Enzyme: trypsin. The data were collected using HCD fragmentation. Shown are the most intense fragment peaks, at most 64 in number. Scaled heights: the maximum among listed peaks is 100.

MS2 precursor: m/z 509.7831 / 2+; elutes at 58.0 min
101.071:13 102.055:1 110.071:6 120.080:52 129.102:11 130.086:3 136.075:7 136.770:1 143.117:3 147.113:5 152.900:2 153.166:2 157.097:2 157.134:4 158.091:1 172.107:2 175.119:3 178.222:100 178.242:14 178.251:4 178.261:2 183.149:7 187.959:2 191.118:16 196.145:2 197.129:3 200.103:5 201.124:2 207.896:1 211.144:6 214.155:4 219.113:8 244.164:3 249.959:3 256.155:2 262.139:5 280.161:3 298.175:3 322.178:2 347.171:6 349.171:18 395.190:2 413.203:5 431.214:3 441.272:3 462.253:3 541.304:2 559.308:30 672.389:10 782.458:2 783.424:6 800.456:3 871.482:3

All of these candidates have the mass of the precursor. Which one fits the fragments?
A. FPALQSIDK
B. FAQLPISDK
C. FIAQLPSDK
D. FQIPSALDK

Choice B, FAQLPISDK.

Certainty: confident, 99%
Labelled peaks:
147.113: y(1)
262.139: y(2)
349.171: y(3)
462.253: y(4)
559.308: y(5)
280.161: y(5) 2+
672.389: y(6)
800.456: y(7)
871.482: y(8)
219.113: b(2)
347.171: b(3)
129.102: y(1)-H2O
130.086: y(1)-NH3
783.424: y(7)-NH3
191.118: a(2)
172.107: internal-AQ-CO
183.149: internal-LP-CO
200.103: internal-AQ
201.124: internal-IS
211.144: internal-LP
298.175: internal-PIS
413.203: internal-PISD
101.071: imm. Q
120.080: imm. F